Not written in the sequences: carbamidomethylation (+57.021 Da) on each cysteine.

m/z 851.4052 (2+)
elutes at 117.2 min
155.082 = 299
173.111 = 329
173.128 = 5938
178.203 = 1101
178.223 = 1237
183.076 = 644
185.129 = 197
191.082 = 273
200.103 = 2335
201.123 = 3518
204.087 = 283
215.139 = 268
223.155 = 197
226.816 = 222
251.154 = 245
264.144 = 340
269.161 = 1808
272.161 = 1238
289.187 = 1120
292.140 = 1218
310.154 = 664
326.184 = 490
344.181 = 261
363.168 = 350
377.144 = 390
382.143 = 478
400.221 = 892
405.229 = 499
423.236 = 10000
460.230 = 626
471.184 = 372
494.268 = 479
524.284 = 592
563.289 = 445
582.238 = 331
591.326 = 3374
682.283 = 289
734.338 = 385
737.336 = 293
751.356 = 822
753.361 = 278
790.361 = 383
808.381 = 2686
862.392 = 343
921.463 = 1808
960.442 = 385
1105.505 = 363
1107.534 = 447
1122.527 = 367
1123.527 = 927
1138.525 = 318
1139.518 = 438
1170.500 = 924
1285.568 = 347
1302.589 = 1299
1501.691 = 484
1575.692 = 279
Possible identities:
1) SIAQYW(diox)LGCPAPGHL | highly likely
Formula: C77H112N20O22S
Calculated mass: 1700.7981 Da
Error: -1.3 ppm
Share of listed intensity explained: 72%
Observed mass: 1700.796 Da
Peak annotations:
- internal-PG, 155.082
- a2, 173.128
- internal-IA, 185.129
- internal-AQ, 200.103
- b2, 201.123
- y2, 269.161
- b3, 272.161
- internal-PGH, 292.140
- y3, 326.184
- internal-AQY, 363.168
- internal-YW(diox), 382.143
- b4, 400.221
- y4, 423.236
- internal-PAPGH, 460.230
- y5, 494.268
- b5, 563.289
- y6, 591.326
- y7, 751.356
- y8, 808.381
- y9, 921.463
- y10, 1139.518
- y11, 1302.589
- y13, 1501.691

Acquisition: The sample originates from Macaca mulatta. Proteins were subjected to digestion with trypsin. The instrument in this experiment was Orbitrap Fusion Lumos; ions were fragmented by HCD.